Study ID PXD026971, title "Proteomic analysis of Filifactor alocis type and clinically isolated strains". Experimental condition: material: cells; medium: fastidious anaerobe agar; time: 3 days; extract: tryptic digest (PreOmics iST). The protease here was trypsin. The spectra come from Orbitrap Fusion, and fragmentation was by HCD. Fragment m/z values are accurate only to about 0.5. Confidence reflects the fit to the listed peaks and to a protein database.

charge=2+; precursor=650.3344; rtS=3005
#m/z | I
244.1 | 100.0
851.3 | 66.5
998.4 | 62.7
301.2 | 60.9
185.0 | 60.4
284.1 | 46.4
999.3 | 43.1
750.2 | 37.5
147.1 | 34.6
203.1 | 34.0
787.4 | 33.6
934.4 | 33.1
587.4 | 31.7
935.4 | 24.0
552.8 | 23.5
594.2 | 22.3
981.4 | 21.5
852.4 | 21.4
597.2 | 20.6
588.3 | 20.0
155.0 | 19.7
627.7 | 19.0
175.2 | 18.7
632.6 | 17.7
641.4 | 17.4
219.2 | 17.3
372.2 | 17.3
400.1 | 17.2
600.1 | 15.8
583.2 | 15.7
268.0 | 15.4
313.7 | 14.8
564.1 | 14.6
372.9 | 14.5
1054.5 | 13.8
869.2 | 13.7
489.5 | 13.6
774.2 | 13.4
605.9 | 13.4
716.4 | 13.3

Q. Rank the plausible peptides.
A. TTVFTVGSNM[Oxidation]VK (confidence 0.99)

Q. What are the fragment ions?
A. 147.1 -> y1; 175.2 -> a2; 185.0 -> b2-H2O; 203.1 -> b2; 284.1 -> b3-H2O; 594.2 -> y5; 641.4 -> parent-H2O++; 750.2 -> y7; 851.3 -> y8; 852.4 -> y8 13C; 981.4 -> y9-NH3; 998.4 -> y9; 999.3 -> y9 13C; 1054.5 -> b10

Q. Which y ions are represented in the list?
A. y1, y5, y7, y8 and y9.

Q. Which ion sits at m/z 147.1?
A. Peak at m/z 147.1, assigned y1: the last residue (K), charge 1+.

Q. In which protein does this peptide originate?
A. Copper amine oxidase domain protein (HMPREF0389_00784, D6GQ09), residues 724 to 735.